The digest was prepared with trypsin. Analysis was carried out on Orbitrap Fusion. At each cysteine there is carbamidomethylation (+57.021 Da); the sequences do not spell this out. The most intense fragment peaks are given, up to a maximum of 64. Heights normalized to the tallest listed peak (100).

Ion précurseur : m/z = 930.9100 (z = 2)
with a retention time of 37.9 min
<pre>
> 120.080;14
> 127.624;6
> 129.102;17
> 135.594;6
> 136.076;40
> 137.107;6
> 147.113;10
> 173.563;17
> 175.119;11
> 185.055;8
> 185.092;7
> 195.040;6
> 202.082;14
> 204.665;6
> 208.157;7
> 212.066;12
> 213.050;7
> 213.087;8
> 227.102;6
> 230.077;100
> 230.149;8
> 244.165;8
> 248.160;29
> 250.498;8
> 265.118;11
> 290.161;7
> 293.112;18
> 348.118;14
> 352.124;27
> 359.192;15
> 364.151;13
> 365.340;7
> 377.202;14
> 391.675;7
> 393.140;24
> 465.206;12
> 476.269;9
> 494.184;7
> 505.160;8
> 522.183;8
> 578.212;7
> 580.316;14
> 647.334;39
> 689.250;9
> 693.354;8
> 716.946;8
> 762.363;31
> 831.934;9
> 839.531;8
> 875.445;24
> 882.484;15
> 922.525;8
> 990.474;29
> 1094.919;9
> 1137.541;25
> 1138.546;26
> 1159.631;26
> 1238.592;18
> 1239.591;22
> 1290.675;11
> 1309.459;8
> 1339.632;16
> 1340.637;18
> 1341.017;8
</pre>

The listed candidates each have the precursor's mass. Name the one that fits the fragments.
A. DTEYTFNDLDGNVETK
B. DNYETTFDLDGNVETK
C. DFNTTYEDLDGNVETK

The answer is B, DNYETTFDLDGNVETK.

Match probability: 0.99
Peak labels:
b2 230.077
imm. Y 136.076
y6 647.334
y7 762.363
y2 248.160
y9 990.474
y10 iso1 1138.546
y10 1137.541
y8 875.445
b3 393.140
y11 iso1 1239.591
y12 iso1 1340.637
internal-YE 293.112
y11 1238.592
y1-H2O 129.102
y12 1339.632
y3-H2O 359.192
a2 202.082
y3 377.202
imm. F 120.080
internal-TFD 364.151
b2-H2O 212.066
internal-YE-CO 265.118
y1 147.113
y4 476.269
b4-NH3 505.160
b4 522.183
y2-H2O 230.149
a4 494.184
b2-NH3 213.050